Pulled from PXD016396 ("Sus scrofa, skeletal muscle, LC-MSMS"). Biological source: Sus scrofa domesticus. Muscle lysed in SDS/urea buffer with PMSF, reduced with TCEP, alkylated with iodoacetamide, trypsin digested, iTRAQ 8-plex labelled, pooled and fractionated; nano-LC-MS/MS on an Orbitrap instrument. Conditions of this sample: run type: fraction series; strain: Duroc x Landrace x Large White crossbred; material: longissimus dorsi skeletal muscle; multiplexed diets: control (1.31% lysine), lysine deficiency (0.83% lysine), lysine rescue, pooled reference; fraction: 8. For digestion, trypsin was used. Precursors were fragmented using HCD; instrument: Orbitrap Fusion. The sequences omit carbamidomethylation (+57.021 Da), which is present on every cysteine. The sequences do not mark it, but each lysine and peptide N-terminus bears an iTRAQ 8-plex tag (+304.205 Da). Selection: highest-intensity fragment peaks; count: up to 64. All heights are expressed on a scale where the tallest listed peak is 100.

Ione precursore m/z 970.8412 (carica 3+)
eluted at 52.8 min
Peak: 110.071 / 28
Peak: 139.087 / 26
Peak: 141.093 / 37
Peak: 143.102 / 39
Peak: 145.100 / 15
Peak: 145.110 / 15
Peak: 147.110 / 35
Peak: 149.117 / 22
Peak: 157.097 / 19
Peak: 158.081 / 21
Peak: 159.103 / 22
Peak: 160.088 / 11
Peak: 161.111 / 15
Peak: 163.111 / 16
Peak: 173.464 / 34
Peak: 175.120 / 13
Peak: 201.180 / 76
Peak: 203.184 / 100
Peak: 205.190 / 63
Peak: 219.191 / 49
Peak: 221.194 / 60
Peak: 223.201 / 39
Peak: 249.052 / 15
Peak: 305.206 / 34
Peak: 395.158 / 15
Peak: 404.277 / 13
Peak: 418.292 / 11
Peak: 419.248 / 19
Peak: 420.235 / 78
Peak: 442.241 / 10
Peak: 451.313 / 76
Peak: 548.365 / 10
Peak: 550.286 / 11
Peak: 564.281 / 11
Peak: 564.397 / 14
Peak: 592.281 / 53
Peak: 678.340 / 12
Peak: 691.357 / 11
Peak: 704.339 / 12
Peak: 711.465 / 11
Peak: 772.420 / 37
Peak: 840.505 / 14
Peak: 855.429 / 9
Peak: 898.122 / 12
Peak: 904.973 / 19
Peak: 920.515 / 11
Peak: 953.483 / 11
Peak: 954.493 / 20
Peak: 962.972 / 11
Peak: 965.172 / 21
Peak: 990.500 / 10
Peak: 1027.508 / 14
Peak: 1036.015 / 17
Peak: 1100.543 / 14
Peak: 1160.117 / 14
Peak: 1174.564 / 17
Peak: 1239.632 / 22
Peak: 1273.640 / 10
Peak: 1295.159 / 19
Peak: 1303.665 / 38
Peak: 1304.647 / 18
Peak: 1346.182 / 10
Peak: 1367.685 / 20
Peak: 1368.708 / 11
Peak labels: [(420.235, "b1"), (451.313, "y1"), (592.281, "b3"), (772.420, "y10++"), (965.172, "precursor-NH3+++"), (1367.685, "b7"), (904.973, "b11++"), (1036.015, "b13++"), (1160.117, "y14++"), (840.505, "y4"), (1027.508, "b13-NH3++"), (564.397, "y2"), (704.339, "b8-NH3++"), (564.281, "a3"), (711.465, "y3")]
Assignment: DGDKNNDGRIDFDEFLK
Confidence in the match: high
Modifications: only the fixed ones
Theoretical neutral mass: 2909.5287 Da
Error: -9.3 ppm
Cleavages seen: 8 of 16
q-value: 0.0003
Precursor neutral mass: 2909.502 Da
Order not fixed by the main ion series: G2-D3, K4-D7, G8-D11, F12-D13